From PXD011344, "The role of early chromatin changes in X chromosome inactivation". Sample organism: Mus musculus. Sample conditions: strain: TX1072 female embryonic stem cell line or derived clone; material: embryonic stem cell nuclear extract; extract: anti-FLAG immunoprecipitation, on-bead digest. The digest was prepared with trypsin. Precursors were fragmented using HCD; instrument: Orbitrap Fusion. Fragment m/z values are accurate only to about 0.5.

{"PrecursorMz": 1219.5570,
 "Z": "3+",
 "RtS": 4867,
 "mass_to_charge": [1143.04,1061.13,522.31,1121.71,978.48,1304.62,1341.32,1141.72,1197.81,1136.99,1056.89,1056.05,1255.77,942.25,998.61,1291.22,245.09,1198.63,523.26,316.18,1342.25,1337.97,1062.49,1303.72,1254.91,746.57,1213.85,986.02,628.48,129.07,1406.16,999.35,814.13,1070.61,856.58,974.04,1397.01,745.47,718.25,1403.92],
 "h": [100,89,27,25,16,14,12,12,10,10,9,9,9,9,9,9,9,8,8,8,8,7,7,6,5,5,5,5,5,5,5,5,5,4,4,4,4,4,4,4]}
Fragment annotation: {"522.31": "y4", "523.26": "y4 M+1", "628.48": "y17^3+", "814.13": "y14^2+", "942.25": "y17^2+", "998.61": "y18^2+", "1056.05": "y19^2+", "1061.13": "y29^3+", "1197.81": "y22^2+", "1254.91": "y23^2+", "1341.32": "y25^2+", "1406.16": "y26^2+"}
Candidates, best first: {"TEPM(ox)AWNETADLGLDIGAQGEALGYRQDDPSYR via the M+1 peak": "uncertain", "TEPM(ox)AWNETADLGLDIGAQ(deam)GEALGYRQDDPSYR": "outside chance", "TEPM(ox)AWNETADLGLDIGAQGEALGYRQ(deam)DDPSYR": "outside chance"}